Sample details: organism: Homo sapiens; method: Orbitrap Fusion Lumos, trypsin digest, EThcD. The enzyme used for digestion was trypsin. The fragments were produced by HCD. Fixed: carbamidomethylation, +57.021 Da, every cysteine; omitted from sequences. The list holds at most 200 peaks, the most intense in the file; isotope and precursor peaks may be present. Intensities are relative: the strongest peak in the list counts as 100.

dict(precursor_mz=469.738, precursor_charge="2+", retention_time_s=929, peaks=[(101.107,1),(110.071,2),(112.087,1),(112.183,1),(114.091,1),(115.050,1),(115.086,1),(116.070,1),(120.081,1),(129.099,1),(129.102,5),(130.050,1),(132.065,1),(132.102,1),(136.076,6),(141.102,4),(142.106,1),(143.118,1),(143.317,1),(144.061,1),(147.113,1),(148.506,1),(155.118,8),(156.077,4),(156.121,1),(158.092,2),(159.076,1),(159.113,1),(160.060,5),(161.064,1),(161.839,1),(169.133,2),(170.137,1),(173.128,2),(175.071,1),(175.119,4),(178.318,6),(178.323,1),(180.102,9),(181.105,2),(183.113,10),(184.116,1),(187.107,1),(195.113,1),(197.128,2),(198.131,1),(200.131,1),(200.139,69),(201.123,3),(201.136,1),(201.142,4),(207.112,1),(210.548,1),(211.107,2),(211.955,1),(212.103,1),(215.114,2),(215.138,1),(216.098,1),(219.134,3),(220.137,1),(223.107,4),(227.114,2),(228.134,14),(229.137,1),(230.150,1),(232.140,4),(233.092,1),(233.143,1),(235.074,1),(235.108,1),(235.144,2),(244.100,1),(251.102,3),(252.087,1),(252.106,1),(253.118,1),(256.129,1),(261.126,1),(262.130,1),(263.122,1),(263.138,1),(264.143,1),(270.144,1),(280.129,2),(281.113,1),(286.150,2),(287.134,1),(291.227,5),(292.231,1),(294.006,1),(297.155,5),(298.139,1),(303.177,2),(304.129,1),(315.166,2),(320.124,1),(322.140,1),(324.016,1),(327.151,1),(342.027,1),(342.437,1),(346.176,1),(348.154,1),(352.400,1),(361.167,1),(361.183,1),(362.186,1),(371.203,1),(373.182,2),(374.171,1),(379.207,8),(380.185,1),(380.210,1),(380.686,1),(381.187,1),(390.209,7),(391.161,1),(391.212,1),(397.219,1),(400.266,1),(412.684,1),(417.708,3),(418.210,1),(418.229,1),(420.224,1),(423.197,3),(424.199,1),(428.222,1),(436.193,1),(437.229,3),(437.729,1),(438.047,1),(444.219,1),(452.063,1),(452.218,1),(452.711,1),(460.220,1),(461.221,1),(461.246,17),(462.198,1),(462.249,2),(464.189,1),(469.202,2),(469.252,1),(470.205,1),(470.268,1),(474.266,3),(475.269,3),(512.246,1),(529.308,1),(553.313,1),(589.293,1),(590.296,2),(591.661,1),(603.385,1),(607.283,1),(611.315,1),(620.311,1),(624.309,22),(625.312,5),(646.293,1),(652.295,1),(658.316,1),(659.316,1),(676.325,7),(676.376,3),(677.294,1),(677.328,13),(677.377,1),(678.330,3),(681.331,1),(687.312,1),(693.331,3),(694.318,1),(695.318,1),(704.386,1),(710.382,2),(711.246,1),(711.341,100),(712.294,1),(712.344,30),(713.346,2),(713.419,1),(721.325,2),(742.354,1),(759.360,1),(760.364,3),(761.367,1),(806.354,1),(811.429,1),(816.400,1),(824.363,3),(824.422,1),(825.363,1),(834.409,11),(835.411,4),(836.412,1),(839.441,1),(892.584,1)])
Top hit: NISYASAGR
Confidence in the match: 0.85
Close rivals: NLSYASAGR 0.10
Mass alone cannot separate the I and L versions.
Modified residues: none
Cleavages seen: 8 of 8
Measured neutral mass: 937.461 Da
Annotation, taking the likeliest candidate:
112.087 → Imm-R-NH3
136.076 → Imm-Y
158.092 → y1-NH3
159.076 → internal AS
173.128 → internal IS-CO
175.119 → y1
183.113 → internal IS-H2O
184.116 → internal IS-H2O 13C
200.139 → a2
201.123 → internal IS
201.142 → a2 13C
207.112 → internal YA-CO
211.107 → b2-NH3
215.114 → y2-NH3
216.098 → internal SAG
223.107 → internal SY-CO
228.134 → b2
229.137 → b2 13C
232.140 → y2
233.092 → internal SY-H2O
233.143 → y2 13C
235.108 → internal YA
251.102 → internal SY
252.106 → internal SY 13C
286.150 → y3-NH3
287.134 → internal ASAG
297.155 → b3-H2O
298.139 → b3-NH3
303.177 → y3
304.129 → internal SYA-H2O
315.166 → b3
322.140 → internal SYA
373.182 → y4-NH3
390.209 → y4
391.212 → y4 13C
444.219 → y5-NH3
460.220 → b4-H2O
461.246 → y5
462.249 → y5 13C
607.283 → y6-NH3
624.309 → y6
625.312 → y6 13C
693.331 → y7-H2O
694.318 → y7-NH3
695.318 → y7-NH3 13C
711.341 → y7
712.344 → y7 13C
713.346 → y7 13C2
824.422 → y8
Another precursor seems to contribute: LM[+15.9949]SDLEGR (2+), giving b2 261.126, y3 361.183, y4 474.266, y5 589.293, y6 676.325